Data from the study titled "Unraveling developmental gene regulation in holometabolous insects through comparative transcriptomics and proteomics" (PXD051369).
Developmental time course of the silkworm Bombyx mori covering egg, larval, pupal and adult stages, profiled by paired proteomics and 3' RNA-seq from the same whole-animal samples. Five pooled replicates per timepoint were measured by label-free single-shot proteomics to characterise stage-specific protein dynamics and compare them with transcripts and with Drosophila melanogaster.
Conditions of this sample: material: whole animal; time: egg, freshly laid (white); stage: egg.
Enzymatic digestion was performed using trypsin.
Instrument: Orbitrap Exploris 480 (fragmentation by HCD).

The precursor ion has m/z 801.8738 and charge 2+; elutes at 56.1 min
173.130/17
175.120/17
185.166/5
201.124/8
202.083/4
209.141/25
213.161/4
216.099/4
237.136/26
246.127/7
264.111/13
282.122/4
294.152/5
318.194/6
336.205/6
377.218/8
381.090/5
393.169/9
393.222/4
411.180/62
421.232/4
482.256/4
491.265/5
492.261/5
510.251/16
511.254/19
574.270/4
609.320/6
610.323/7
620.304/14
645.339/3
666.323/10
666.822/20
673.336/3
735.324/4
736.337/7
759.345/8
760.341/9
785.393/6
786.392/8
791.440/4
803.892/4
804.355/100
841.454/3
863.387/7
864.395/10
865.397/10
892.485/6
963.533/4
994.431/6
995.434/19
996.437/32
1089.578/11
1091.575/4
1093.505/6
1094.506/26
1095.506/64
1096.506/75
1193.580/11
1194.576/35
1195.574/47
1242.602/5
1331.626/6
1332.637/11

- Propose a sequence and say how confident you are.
  SWHVVMQDESTQR
Confidence: high
Competing matches: nothing close

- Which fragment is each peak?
  y1 +R 175.120
y4 +STQ 491.265
y5 +E 620.304
y6 +D 735.324
y7 +Q 863.387
y8 +M 994.431
y9 +V 1093.505
b3 +SWH 411.180
b4 +V 510.251
b5 +V 609.320
b3-H2O 393.169
a2 246.127
a4 482.256